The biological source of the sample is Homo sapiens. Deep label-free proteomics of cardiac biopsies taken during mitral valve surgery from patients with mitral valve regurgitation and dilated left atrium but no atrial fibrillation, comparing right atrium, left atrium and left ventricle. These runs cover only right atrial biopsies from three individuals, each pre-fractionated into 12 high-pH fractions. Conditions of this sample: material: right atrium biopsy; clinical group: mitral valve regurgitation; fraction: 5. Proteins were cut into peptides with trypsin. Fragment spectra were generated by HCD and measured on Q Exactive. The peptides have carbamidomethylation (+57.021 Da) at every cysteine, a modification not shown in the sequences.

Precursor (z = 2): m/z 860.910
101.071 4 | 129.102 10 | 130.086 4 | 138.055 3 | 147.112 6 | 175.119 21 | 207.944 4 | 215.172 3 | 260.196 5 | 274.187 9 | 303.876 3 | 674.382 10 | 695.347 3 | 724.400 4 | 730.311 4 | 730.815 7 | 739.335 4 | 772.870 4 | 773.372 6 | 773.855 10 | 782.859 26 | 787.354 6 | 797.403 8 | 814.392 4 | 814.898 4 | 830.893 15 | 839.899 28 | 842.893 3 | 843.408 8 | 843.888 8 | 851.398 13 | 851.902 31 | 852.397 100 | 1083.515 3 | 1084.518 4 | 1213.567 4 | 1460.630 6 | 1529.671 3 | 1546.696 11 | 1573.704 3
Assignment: RQPWREESGQYER
Est. probability: 0.90
Mods: none | Elemental formula: C73H109N25O24 | Calculated mass: 1719.8077 Da | Bonds covered: 4 of 12 | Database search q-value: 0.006 | From protein: Sorbin and SH3 domain-containing protein 1 (SORBS1, Q9BX66) | Residues the ladder does not order: Q2-R5, S8-E12
Peak identities:
ion	m/z
immonium Q	101.071
y1	175.119
b5	724.400
y6	739.335
b12²⁺	773.855
y12²⁺	782.859
p-H2O²⁺	851.902
p-NH3²⁺	852.397
b12-NH3	1529.671
b12	1546.696